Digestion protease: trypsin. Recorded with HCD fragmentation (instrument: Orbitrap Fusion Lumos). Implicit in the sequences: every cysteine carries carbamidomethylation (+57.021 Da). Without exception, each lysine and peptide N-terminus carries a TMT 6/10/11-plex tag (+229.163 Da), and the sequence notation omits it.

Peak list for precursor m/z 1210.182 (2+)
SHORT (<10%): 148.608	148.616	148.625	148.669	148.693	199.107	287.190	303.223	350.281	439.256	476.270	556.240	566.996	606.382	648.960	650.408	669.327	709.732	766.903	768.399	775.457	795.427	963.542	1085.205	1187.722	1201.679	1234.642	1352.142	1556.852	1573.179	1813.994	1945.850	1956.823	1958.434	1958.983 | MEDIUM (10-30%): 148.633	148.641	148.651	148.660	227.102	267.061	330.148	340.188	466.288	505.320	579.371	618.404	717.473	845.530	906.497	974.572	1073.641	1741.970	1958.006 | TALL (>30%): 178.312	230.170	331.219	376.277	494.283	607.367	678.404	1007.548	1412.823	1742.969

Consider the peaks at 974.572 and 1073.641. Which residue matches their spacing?
That is a gap of 99.069, so it matches valine (V) (residue mass 99.068).

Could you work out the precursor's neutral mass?
(m/z − 1.00728) × 2 = 2418.349 Da.

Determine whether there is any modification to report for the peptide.
None to report.

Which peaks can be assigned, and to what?
376.277: y1 +K; 505.320: y2 +E; 618.404: y3 +I; 717.473: y4 +V; 845.530: y5 +Q; 974.572: y6 +E; 1073.641: y7 +V; 1412.823: y10 +PEL; 1741.970: y13 +PMT; 963.542: y15^2 +IA; 331.219: b1 +T; 494.283: b2 +Y; 607.367: b3 +I; 678.404: b4 +A; 775.457: b5 +P; 906.497: b6 +M; 1007.548: b7 +T; 476.270: b2-H2O; 303.223: a1; 466.288: a2; 579.371: a3; 650.408: a4; 1201.679: parent-NH3^2; 199.107: internal TP; 227.102: internal PE; 330.148: internal PMT; 340.188: internal PEL; 439.256: internal PELV; 669.327: internal PMTPEL; 230.170: whole tag; 1742.969: y13+i

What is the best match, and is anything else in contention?
TYIAPMTPELVEQVIEK
Certainty: 99%
Other possibilities: none in contention

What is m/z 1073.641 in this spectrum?
You are looking at y7 at m/z 1073.641, which corresponds to the last 7 residues (VEQVIEK), charge 1+.